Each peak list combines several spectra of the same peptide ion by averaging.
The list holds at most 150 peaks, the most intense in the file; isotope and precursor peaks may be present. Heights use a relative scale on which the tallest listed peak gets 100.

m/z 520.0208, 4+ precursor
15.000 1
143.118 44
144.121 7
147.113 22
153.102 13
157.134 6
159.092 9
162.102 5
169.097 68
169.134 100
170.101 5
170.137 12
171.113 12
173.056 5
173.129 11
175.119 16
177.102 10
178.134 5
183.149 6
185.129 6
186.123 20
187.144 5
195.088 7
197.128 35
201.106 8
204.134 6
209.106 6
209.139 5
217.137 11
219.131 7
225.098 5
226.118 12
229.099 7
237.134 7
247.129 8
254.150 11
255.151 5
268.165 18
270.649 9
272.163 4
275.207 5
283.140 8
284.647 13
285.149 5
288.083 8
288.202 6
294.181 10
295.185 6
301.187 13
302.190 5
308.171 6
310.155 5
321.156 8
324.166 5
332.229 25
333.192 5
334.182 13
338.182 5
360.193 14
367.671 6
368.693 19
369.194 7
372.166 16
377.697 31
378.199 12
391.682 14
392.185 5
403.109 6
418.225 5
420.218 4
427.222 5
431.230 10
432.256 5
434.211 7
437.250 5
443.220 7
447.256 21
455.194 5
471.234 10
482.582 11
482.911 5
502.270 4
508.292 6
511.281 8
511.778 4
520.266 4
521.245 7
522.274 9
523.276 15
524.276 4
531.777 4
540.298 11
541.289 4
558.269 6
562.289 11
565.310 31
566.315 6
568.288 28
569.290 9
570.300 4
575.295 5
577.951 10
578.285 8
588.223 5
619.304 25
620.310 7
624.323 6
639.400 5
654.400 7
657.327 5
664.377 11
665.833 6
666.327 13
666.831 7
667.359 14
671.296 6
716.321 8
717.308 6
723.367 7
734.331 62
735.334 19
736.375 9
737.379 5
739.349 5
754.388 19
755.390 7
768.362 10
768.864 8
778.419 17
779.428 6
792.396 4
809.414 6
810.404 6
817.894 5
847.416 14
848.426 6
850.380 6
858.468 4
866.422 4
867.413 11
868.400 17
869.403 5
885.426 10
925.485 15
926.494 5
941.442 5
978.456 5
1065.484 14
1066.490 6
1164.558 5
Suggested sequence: DFAGKLPQASHFNVGAVYR, probability 99%
Chemical formula: C95H141N27O26; Calculated mass: 2076.0541 Da; Bonds covered: 11 of 18; Protein match: Uncharacterized lipoprotein GfcD (gfcD, P75882); Protein's organism: Escherichia coli; Residues whose order the peaks leave open: D1-L6, P7-A9
Annotated peaks: 175.119 y1 +R; 338.182 y2 +Y; 437.250 y3 +V; 219.131 y3++; 508.292 y4 +A; 565.310 y5 +G; 664.377 y6 +V; 778.419 y7 +N; 925.485 y8 +F; 531.777 y9++ +H; 575.295 y10++ +S; 723.367 y13++ +PQA; 482.582 y13+++; 321.156 y2-NH3; 665.833 y12-H2O++; 666.327 y12-NH3++; 482.911 y13+++ 13C; 566.315 y5 13C; 666.831 y12-NH3++ 13C; 779.428 y7 13C; 926.494 y8 13C

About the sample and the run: Source species: Escherichia coli. Fragmentation was carried out by HCD.